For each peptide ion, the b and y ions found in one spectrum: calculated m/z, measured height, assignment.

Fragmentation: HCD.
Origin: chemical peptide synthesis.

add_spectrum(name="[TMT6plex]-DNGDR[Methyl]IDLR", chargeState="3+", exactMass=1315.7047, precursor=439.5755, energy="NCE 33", peaks=[
    (175.119, 11.0, "y1"),
    (288.203, 85.0, "y2"),
    (343.719, 9.0, "y5++"),
    (345.197, 7.0, "b1"),
    (401.206, 5.0, "b5++"),
    (403.230, 4.0, "y3"),
    (457.748, 1.0, "b6++"),
    (459.240, 2.0, "b2"),
    (486.765, 7.0, "y8++"),
    (515.262, 100.0, "b7++"),
    (516.262, 9.0, "b3"),
    (571.804, 3.0, "b8++"),
    (631.289, 7.0, "b4")
])

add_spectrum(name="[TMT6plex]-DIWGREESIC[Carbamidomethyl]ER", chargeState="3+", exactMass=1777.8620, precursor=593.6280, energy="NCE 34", peaks=[
    (175.119, 100.0, "y1"),
    (289.142, 1.0, "y4++"),
    (304.162, 13.0, "y2"),
    (332.658, 1.0, "y5++"),
    (345.197, 62.0, "b1"),
    (429.245, 28.0, "b5++"),
    (458.281, 41.0, "b2"),
    (464.192, 23.0, "y3"),
    (493.766, 12.0, "b6++"),
    (539.751, 3.0, "y8++"),
    (558.288, 32.0, "b7++"),
    (568.262, 7.0, "y9++"),
    (577.276, 14.0, "y4"),
    (601.804, 38.0, "b8++"),
    (644.361, 40.0, "b3"),
    (658.346, 22.0, "b9++"),
    (661.301, 8.0, "y10++"),
    (664.308, 41.0, "y5"),
    (701.382, 13.0, "b4"),
    (717.843, 35.0, "y11++"),
    (738.361, 12.0, "b10++"),
    (793.351, 18.0, "y6"),
    (802.882, 21.0, "b11++"),
    (922.393, 17.0, "y7")
])

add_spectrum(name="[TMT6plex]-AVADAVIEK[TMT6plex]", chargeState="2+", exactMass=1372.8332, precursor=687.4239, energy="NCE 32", peaks=[
    (301.207, 54.0, "b1"),
    (376.276, 55.0, "y1"),
    (400.276, 46.0, "b2"),
    (471.313, 28.0, "b3"),
    (505.318, 36.0, "y2"),
    (586.340, 100.0, "b4"),
    (618.402, 42.0, "y3"),
    (657.377, 38.0, "b5"),
    (717.471, 21.0, "y4"),
    (756.445, 50.0, "b6"),
    (788.508, 68.0, "y5"),
    (869.529, 25.0, "b7"),
    (903.535, 24.0, "y6"),
    (974.572, 46.0, "y7"),
    (998.572, 22.0, "b8"),
    (1073.640, 31.0, "y8")
])